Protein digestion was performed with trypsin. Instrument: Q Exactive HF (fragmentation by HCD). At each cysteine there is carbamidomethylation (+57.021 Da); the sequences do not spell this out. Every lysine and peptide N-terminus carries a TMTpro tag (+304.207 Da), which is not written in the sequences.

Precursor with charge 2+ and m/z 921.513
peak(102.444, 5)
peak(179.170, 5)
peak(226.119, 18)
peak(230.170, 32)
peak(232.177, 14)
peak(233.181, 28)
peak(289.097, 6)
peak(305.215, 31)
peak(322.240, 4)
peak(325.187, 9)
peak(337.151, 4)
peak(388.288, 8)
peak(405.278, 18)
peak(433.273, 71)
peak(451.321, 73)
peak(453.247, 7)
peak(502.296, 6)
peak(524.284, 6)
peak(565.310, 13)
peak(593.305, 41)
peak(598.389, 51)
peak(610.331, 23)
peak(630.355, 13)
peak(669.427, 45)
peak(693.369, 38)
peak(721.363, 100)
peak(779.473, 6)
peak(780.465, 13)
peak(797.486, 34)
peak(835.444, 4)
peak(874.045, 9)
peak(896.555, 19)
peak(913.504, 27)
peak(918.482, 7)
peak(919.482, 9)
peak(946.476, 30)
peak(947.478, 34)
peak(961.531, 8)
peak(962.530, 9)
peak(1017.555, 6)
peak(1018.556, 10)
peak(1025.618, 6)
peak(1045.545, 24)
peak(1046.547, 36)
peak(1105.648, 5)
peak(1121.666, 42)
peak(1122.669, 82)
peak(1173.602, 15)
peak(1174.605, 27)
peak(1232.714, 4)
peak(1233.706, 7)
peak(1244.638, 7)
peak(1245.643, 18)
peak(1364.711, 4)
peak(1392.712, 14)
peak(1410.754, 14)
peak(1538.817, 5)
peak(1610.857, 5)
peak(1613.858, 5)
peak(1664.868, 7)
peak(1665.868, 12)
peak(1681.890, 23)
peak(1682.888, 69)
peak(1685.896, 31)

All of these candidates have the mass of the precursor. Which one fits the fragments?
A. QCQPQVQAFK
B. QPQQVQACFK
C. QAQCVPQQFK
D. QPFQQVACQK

Option A. Number of matched b and y ions: 13 for A, 4 for B, 4 for C and 2 for D.

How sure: 99%
Peak identities: {"451.321": "y1 +K", "598.389": "y2 +F", "669.427": "y3 +A", "797.486": "y4 +Q", "896.555": "y5 +V", "1121.666": "y7 +PQ", "433.273": "b1 +Q", "593.305": "b2 +C", "721.363": "b3 +Q", "946.476": "b5 +PQ", "1045.545": "b6 +V", "1173.602": "b7 +Q", "1244.638": "b8 +A", "779.473": "y4-H2O", "780.465": "y4-NH3", "405.278": "a1", "565.310": "a2", "693.369": "a3", "918.482": "a5", "1017.555": "a6", "226.119": "QP internal", "289.097": "CQ internal", "325.187": "PQV internal", "453.247": "QPQV internal", "524.284": "PQVQA internal", "305.215": "intact tag", "947.478": "b5 13C"}